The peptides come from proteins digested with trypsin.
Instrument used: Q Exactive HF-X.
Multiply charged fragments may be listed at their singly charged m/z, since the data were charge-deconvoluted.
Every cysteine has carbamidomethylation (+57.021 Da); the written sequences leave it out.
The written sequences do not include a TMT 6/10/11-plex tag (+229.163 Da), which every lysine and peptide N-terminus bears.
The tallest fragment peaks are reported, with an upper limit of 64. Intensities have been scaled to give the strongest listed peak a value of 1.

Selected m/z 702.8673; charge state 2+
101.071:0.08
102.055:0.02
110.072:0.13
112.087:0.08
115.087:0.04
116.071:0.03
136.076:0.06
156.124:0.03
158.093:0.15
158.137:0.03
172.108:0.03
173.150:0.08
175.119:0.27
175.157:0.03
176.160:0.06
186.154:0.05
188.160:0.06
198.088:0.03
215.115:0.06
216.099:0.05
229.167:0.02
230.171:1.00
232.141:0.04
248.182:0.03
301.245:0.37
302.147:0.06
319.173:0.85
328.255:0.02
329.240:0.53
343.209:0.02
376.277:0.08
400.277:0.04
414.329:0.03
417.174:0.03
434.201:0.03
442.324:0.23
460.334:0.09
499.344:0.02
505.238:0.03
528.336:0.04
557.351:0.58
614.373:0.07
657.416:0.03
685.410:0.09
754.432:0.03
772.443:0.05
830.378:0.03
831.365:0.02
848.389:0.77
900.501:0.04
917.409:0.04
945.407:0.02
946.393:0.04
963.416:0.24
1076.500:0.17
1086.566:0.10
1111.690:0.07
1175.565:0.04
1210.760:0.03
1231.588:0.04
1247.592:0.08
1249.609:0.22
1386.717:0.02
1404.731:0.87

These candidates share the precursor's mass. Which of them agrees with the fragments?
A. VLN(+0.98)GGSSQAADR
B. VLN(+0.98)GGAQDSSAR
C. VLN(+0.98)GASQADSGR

C
b and y ions with a match: 8 for A, 8 for B and 16 for C.

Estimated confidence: 99%
Ion assignments:
- 101.071: Imm-Q
- 112.087: Imm-R-NH3
- 158.093: y1-NH3
- 175.119: y1
- 198.088: int(SQ-H2O)
- 215.115: y2-NH3
- 216.099: int(SQ)
- 230.171: cleaved tag
- 232.141: y2
- 301.245: a1
- 302.147: y3-NH3
- 319.173: y3
- 329.240: b1
- 414.329: a2
- 417.174: y4-NH3
- 434.201: y4
- 442.324: b2
- 505.238: y5
- 557.351: b3
- 614.373: b4
- 657.416: a5
- 685.410: b5
- 754.432: b6-H2O
- 772.443: b6
- 830.378: y9-H2O
- 831.365: y9-NH3
- 848.389: y9
- 900.501: b7
- 945.407: y10-H2O
- 946.393: y10-NH3
- 963.416: y10
- 1076.500: y11
- 1086.566: b9
- 1404.731: p